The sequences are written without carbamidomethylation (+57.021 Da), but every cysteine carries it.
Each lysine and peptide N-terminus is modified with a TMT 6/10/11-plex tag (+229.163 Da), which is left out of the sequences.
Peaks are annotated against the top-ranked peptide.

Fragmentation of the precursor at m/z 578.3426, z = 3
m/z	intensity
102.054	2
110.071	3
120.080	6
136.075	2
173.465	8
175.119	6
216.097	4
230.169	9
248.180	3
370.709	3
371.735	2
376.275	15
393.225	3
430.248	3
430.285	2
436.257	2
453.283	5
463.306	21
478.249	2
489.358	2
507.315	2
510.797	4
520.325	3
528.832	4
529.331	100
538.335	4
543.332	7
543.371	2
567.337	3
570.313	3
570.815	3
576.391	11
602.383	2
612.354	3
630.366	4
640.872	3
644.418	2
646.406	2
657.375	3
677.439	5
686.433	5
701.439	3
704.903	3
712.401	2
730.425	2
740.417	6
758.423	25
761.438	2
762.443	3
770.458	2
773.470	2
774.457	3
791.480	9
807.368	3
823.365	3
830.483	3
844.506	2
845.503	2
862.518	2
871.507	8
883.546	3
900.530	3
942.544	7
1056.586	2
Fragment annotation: 376.275 y1; 463.306 y2; 576.391 y3; 677.439 y4; 791.480 y5; 862.518 y6; 430.248 b2; 543.332 b3; 630.366 b4; 758.423 b5; 871.507 b6; 942.544 b7; 1056.586 b8; 773.470 y5-H2O; 774.457 y5-NH3; 844.506 y6-H2O; 612.354 b4-H2O; 740.417 b5-H2O; 730.425 a5; 102.054 immonium E; 230.169 whole tag
Putative peptide: EAISQLANTLSK
Reliability: confident
Chemical formula: C70[13C]8H135N17[15N]2O24 | Monoisotopic mass: 1732.0136 Da | Bond coverage: 10 of 11 | Taxon: Chaetomium thermophilum | Stretches of unproven order: E1-A2

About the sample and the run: The biological source of the sample is Thermochaetoides thermophila. Conditions of this sample: strain: CGMCC 3.17990; material: mycelium; medium: CCM medium; time: 3 days growth; temperature: 30, 50 and 55 °C mixed in one TMT set; fraction: 1. Protease for the digest: trypsin. Data were collected with HCD fragmentation on Q Exactive Plus.